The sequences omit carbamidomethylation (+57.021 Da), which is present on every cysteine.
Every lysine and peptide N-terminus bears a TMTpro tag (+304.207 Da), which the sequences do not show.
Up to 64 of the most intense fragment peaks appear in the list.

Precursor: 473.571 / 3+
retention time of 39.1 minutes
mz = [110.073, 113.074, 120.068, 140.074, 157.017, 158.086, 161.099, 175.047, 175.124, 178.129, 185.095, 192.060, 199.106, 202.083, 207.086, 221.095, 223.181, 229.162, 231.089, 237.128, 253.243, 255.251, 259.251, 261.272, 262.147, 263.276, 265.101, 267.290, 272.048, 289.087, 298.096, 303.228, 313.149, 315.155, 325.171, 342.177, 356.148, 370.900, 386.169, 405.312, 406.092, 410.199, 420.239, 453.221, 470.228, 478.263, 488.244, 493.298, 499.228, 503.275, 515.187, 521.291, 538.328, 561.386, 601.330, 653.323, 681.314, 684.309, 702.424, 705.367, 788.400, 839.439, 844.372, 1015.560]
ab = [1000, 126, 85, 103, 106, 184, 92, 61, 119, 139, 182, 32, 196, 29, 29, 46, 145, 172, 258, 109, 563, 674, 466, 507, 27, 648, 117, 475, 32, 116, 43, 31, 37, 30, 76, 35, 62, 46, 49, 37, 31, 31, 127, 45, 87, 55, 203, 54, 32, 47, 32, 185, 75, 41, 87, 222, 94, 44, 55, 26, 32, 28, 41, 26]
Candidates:
#1 DTCHLPESR | 95%
Elemental formula: C52[13C]7H96N16[15N]2O20S
Monoisotopic mass: 1417.6945 Da
Intensity explained: 24%
Backbone bonds with an ion: 6 of 8
Neutral mass: 1417.691 Da
Order not shown by the fragments: P6-E7, S8-R9
Labelled peaks:
110.073: Imm-H
262.147: y2
420.239: b1
470.228: y4-18
488.244: y4
493.298: a2
503.275: b2-18
521.291: b2
601.330: y5
653.323: a3
681.314: b3

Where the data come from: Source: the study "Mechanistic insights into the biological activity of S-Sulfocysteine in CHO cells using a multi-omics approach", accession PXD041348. Sample: Cricetulus griseus. Sample conditions: run type: fraction series; strain: CHO-K1 GS; material: cells; extract: tryptic peptides, high pH reversed-phase fraction; fraction: fraction 1. enzyme=trypsin. Spectra were acquired on timsTOF Pro.